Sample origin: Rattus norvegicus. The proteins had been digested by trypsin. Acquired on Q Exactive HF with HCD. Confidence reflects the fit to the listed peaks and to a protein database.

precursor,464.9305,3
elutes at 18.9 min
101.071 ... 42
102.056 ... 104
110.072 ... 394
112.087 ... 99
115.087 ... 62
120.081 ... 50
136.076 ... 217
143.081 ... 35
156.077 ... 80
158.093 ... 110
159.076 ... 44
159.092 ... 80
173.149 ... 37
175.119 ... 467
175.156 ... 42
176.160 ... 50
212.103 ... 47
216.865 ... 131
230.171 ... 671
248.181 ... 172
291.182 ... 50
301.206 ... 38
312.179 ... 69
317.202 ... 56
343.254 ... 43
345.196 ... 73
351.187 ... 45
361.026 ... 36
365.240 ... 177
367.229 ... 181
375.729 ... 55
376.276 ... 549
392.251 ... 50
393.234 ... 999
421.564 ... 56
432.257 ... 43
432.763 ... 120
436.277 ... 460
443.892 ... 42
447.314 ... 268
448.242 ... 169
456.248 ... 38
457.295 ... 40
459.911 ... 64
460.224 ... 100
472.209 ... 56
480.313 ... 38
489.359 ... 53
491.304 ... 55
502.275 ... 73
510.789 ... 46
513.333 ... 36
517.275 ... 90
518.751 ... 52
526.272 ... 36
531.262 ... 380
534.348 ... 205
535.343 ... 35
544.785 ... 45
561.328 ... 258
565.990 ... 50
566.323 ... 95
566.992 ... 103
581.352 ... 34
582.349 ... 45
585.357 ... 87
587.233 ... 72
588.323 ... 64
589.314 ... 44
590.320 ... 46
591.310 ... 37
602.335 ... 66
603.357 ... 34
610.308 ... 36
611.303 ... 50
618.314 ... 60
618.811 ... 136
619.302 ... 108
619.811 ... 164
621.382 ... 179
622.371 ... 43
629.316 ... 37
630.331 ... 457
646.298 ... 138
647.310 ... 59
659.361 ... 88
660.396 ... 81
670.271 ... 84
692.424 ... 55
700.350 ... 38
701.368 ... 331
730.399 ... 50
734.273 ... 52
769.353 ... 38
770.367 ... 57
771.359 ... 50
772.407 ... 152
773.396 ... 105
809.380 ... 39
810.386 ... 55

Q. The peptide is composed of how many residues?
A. Number of residues: 10.

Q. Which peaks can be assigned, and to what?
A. 376.276 = y_1+, 447.314 = y_2+, 534.348 = y_3+, 621.382 = y_4+, 345.196 = b_1+, 460.224 = b_2+, 531.262 = b_3+, 630.331 = b_4+, 701.368 = b_5+, 772.407 = b_6+, 317.202 = a_1+, 602.335 = a_4+, 230.171 = tag ion

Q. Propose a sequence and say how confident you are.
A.
  [+229.1629]-DDAVAASSAK[+229.1629] (almost certain, 99%)

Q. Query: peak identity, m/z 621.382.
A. Peak at m/z 621.382, assigned y_4+: the last 4 residues (SSAK), charge 1+.

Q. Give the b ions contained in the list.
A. b1, b2, b3, b4, b5 and b6.

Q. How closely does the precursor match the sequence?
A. The theoretical value, m/z 464.9293, yields a relative error of +2.5 ppm.